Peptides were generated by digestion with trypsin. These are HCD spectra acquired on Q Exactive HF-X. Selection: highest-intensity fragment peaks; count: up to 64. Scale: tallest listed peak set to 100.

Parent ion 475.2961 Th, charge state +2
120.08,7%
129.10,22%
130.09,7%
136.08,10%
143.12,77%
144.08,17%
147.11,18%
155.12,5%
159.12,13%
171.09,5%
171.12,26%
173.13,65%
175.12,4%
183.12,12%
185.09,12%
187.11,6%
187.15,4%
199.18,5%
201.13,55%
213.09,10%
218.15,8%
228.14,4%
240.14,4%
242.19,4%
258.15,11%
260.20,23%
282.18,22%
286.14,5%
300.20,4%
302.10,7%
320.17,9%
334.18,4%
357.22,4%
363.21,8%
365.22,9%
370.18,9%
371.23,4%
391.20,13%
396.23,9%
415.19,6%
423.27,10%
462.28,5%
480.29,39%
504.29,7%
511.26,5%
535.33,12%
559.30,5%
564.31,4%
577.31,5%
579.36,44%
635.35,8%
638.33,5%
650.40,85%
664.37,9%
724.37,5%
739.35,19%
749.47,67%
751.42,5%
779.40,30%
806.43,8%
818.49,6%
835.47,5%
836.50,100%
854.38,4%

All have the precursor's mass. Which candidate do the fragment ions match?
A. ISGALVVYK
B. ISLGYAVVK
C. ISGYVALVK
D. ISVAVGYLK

Result: D, ISVAVGYLK.

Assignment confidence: 99%
Annotated peaks:
147.11: y1
260.20: y2
423.27: y3
480.29: y4
579.36: y5
650.40: y6
749.47: y7
836.50: y8
201.13: b2
300.20: b3
371.23: b4
129.10: y1-H2O
130.09: y1-NH3
242.19: y2-H2O
462.28: y4-H2O
818.49: y8-H2O
183.12: b2-H2O
282.18: b3-H2O
173.13: a2
159.12: internal-SV-CO
187.11: internal-SV
228.14: internal-AVG
240.14: internal-SVA-H2O
258.15: internal-SVA
320.17: internal-VGY
334.18: internal-GYL
357.22: internal-SVAV
391.20: internal-AVGY
136.08: immonium Y
Probably co-isolated: GLDEGLFAK, 2+, precursor 475.26. Ions: b2 171.12, y2 218.15, b3 286.14, y3 365.22, b4 415.19, y5 535.33, y6 664.37, y7 779.40